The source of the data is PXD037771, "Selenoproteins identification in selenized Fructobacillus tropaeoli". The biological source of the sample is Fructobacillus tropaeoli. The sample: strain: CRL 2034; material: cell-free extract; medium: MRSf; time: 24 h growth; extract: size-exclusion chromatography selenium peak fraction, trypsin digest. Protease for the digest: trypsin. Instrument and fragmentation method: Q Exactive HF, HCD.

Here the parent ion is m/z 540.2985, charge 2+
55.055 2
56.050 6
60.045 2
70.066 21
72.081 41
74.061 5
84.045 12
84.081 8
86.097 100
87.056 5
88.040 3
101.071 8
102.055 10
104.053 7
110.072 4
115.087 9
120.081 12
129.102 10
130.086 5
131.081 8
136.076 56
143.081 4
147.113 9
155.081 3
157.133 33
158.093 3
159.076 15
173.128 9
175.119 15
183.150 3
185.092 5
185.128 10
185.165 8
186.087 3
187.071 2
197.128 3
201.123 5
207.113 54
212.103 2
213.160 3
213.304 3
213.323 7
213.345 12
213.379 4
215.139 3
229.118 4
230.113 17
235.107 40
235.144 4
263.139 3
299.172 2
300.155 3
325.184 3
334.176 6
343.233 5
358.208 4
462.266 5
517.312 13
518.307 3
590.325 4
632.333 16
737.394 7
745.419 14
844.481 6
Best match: SAALFQSVTR
Assignment confidence: 0.75
Fragment assignments: 86.10 immonium L/I | 72.08 immonium V | 230.11 b(3)+ | 175.12 y(1)+ | 159.08 b(2)+ | 84.05 immonium Q-NH3 | 120.08 immonium F | 101.07 immonium Q | 131.08 a(2)+ | 737.39 y(6)+ | 74.06 immonium T | 462.27 y(4)+ | 590.33 y(5)+ | 358.21 y(3)-NH3+ | 158.09 y(1)-NH3+ | 325.18 b(4)-H2O+ | 60.05 a(1)+ | 212.10 b(3)-H2O+